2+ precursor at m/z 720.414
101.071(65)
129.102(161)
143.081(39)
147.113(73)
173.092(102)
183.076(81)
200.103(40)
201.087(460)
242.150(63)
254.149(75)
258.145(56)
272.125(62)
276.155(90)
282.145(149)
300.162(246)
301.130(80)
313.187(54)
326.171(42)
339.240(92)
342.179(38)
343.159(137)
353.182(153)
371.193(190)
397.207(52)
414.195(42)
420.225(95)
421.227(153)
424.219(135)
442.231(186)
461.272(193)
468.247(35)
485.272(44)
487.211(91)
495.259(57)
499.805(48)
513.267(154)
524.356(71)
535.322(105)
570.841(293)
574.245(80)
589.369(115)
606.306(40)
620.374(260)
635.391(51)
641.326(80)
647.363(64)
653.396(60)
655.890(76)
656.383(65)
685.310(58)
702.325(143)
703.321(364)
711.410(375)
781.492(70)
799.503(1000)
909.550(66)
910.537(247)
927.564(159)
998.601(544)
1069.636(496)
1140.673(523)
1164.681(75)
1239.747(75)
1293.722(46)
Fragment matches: 147.113 is y1+ +K, 276.155 is y2+ +E, 461.272 is y4+ +GK, 589.369 is y5+ +K, 799.503 is y7+ +PL, 927.564 is y8+ +Q, 998.601 is y9+ +A, 499.805 is y9++, 1069.636 is y10+ +A, 535.322 is y10++, 1140.673 is y11+ +A, 570.841 is y11++, 1239.747 is y12+ +V, 620.374 is y12++, 655.890 is y13++ +A, 201.087 is b2+ +EA, 371.193 is b4+ +VA, 442.231 is b5+ +A, 513.267 is b6+ +A, 641.326 is b7+ +Q, 1164.681 is b12+, 1293.722 is b13+ +E, 647.363 is b13++, 129.102 is y1-H2O+, 258.145 is y2-H2O+, 781.492 is y7-H2O+, 909.550 is y8-H2O+, 910.537 is y8-NH3+, 183.076 is b2-H2O+, 282.145 is b3-H2O+, 353.182 is b4-H2O+, 424.219 is b5-H2O+, 495.259 is b6-H2O+, 173.092 is a2+, 485.272 is a6+, 711.410 is p-H2O++, 143.081 is AA internal, 200.103 is AQ internal, 242.150 is AVA internal, 313.187 is AVAA internal, 339.240 is PLK internal, 342.179 is AAAQ internal, 524.356 is PLKGK internal, 653.396 is PLKGKE internal, 101.071 is immonium Q
Leading candidate: EAVAAAQPLKGKEK [99%]
Mods: none
Share of listed intensity explained: 80%
Bond coverage: 11 of 13
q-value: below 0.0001
Order not fixed by the main ion series: P8-L9, G11-K12

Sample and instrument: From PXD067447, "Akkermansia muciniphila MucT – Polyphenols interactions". Sample: Akkermansia muciniphila ATCC BAA-835. Experimental condition: strain: MucT (ATCC BAA-835); material: cells; medium: basal medium; treatment: vehicle control; time: 12 h. Enzymatic digestion was performed using trypsin. Acquired on Orbitrap Exploris 480 with HCD.